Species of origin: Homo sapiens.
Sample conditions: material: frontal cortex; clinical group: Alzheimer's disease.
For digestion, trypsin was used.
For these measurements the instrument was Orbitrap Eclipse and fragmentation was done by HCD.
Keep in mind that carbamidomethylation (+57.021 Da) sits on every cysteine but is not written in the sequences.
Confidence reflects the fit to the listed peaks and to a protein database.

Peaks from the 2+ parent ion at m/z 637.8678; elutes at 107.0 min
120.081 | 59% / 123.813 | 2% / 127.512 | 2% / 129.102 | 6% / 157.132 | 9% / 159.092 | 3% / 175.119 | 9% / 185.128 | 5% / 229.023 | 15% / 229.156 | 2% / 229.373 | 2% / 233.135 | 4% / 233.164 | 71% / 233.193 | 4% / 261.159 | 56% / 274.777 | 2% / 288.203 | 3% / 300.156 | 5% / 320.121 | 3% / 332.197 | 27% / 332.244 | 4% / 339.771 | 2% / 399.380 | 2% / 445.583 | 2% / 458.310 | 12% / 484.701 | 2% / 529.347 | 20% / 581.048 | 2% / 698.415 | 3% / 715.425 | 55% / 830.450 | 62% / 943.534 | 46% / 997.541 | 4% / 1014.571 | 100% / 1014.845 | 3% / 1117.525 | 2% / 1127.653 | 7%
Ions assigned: 175.119 (y1), 288.203 (y2), 458.310 (y4), 529.347 (y5), 715.425 (y6), 830.450 (y7), 943.534 (y8), 1014.571 (y9), 1127.653 (y10), 261.159 (b2), 332.197 (b3), 997.541 (y9-NH3), 233.164 (a2), 157.132 (int(LA-CO)), 185.128 (int(LA)), 300.156 (int(ALD)), 120.081 (F immonium), 159.092 (W immonium)
ID: FLALDWAGLLR
Probability correct: 99%
Modifications: none
Elemental formula: C62H95N15O14
Calculated monoisotopic mass: 1273.7183 Da
Error: +2.2 ppm
Share of listed intensity explained: 89%
Backbone bonds with an ion: 9 of 10
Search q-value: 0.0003
Protein match: Microtubule-associated serine/threonine-protein kinase 3 (MAST3, O60307)
Protein positions: 640-650
Species: Homo sapiens
Precursor neutral mass: 1273.721 Da
Cleavage: one end was not made by the enzyme